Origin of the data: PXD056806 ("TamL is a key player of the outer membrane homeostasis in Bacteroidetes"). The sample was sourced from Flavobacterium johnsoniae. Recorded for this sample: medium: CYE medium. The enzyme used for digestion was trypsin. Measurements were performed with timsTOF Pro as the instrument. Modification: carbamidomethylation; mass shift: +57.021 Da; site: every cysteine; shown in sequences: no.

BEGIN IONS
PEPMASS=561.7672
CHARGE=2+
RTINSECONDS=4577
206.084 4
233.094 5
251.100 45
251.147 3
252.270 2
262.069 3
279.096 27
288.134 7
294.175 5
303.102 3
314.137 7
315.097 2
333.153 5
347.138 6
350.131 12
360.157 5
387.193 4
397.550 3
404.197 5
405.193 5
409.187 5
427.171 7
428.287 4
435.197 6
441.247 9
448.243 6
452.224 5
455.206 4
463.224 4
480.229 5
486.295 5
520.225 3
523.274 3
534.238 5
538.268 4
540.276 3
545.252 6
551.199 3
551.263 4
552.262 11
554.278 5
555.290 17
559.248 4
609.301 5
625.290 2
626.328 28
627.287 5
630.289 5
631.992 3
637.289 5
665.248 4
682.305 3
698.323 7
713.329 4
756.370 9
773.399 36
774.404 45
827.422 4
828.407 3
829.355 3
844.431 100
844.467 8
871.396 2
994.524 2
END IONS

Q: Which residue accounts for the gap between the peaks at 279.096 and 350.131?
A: They sit 71.035 apart, and that matches alanine (A) (residue mass 71.037).

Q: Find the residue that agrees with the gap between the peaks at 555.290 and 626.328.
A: Subtraction gives 71.038, which matches the residue mass of alanine (A) (71.037).

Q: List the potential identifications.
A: DYAFANFFK
How sure: 0.99
Next best: none close

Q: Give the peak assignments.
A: a2 = 251.100 | b2 = 279.096 | internal FAN = 333.153 | b3 = 350.131 | internal NFF = 409.187 | y3 = 441.247 | y4-NH3 = 538.268 | y4 = 555.290 | y5-NH3 = 609.301 | y5 = 626.328 | b6-NH3 = 665.248 | y6-NH3 = 756.370 | y6 = 773.399 | b7 = 829.355 | y7 = 844.431

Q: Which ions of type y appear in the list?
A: y3, y4, y5, y6 and y7.

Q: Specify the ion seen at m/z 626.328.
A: Identity of m/z 626.328: y5 - the last 5 residues (ANFFK), charge 1+.